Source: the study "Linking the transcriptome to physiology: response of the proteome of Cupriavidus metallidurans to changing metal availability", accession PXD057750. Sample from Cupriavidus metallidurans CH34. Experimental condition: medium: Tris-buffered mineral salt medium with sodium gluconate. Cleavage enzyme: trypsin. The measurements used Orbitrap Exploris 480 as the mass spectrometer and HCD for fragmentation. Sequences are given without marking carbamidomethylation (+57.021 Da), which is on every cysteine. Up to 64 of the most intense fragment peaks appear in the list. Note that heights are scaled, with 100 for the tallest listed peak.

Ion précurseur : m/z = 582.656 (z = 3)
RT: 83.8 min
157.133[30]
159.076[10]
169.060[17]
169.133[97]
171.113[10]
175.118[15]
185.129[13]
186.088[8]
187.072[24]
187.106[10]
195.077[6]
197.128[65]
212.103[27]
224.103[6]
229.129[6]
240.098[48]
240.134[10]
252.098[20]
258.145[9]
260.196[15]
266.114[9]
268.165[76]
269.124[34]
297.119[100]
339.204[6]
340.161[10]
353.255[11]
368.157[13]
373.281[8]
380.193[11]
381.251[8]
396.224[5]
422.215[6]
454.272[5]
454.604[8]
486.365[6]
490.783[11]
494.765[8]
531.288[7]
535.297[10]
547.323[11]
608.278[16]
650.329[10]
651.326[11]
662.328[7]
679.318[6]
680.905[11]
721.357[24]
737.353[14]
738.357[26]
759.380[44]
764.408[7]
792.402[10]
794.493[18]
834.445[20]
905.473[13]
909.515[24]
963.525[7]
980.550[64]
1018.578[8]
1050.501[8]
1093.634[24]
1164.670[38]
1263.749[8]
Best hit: EGAGAPVAIADGNHLLLK - 99%
Modifications: none; Monoisotopic mass: 1744.9472 Da; Bonds covered: 11 of 17; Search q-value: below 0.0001; Taxon: Cupriavidus metallidurans; Precursor neutral mass: 1744.946 Da
Interpreted peaks:
157.133[30] (unknown)
159.076[10] (a2)
169.060[17] (b2-H2O)
169.133[97] (unknown)
171.113[10] (unknown)
175.118[15] (unknown)
185.129[13] (unknown)
186.088[8] (int GAG)
187.072[24] (b2)
187.106[10] (unknown)
195.077[6] (unknown)
197.128[65] (unknown)
212.103[27] (unknown)
224.103[6] (unknown)
229.129[6] (unknown)
240.098[48] (b3-H2O)
240.134[10] (unknown)
252.098[20] (unknown)
258.145[9] (unknown)
260.196[15] (y2)
266.114[9] (unknown)
268.165[76] (int APV)
269.124[34] (unknown)
297.119[100] (b4-H2O)
339.204[6] (int APVA)
340.161[10] (unknown)
353.255[11] (unknown)
368.157[13] (b5-H2O)
373.281[8] (y3)
380.193[11] (unknown)
381.251[8] (int PVAI)
396.224[5] (unknown)
422.215[6] (int GNHL)
454.272[5] (unknown)
454.604[8] (unknown)
486.365[6] (y4)
490.783[11] (y9(2+))
494.765[8] (unknown)
531.288[7] (unknown)
535.297[10] (unknown)
547.323[11] (y10(2+))
608.278[16] (unknown)
650.329[10] (unknown)
651.326[11] (unknown)
662.328[7] (unknown)
679.318[6] (unknown)
680.905[11] (y13(2+))
721.357[24] (unknown)
737.353[14] (unknown)
738.357[26] (unknown)
759.380[44] (unknown)
764.408[7] (unknown)
792.402[10] (unknown)
794.493[18] (y7)
834.445[20] (unknown)
905.473[13] (unknown)
909.515[24] (y8)
963.525[7] (y9-NH3)
980.550[64] (y9)
1018.578[8] (unknown)
1050.501[8] (unknown)
1093.634[24] (y10)
1164.670[38] (y11)
1263.749[8] (y12)